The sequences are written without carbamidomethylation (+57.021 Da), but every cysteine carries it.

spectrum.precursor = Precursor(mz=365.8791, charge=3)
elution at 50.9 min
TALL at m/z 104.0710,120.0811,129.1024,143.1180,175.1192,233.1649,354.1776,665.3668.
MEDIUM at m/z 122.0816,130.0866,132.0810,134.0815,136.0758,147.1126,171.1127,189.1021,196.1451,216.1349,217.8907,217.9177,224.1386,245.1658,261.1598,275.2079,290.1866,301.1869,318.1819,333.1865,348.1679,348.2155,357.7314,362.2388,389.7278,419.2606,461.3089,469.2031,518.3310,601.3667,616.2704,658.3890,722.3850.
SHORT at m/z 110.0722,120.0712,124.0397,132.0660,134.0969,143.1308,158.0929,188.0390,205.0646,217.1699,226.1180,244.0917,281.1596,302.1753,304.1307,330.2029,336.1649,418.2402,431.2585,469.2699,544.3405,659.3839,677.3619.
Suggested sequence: unidentified
Measured neutral mass: 1094.615 Da

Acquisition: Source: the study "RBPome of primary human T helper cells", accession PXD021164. Organism: Homo sapiens. Recorded for this sample: material: induced regulatory CD4+ T cells; treatment: UV crosslinking; extract: oligo-dT RNA interactome capture eluate, RNase treated. The protease used was trypsin. Fragmentation was carried out by HCD, with Q Exactive HF as the instrument.